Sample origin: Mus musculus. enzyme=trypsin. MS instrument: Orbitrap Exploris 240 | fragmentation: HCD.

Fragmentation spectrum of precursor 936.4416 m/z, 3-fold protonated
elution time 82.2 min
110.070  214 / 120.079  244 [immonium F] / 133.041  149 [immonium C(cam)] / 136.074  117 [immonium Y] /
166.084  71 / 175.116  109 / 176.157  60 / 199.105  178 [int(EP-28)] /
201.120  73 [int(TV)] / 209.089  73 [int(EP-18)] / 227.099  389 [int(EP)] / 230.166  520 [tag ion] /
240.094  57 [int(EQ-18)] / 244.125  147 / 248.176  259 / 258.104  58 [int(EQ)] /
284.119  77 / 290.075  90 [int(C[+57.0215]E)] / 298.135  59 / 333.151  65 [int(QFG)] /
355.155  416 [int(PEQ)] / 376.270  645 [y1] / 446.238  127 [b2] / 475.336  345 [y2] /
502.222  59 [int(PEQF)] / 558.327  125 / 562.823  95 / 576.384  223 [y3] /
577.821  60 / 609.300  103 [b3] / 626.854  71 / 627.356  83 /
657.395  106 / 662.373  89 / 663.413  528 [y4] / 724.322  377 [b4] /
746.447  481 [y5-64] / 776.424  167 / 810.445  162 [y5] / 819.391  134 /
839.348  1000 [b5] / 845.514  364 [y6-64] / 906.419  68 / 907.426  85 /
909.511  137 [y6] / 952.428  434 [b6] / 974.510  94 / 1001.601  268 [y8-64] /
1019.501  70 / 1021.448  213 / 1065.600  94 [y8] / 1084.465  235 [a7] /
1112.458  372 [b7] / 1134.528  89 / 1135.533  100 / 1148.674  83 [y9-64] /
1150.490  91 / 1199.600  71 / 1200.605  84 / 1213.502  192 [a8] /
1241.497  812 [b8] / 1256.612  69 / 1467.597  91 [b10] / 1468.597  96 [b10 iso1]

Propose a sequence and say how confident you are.
[+229.1629]-SEYDDLC[+57.0215]EPEQFGVVM[+15.9949]STVK[+229.1629], high

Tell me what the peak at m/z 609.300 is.
What appears at m/z 609.300 is b3, namely the first 3 residues (SEY), charge 1+.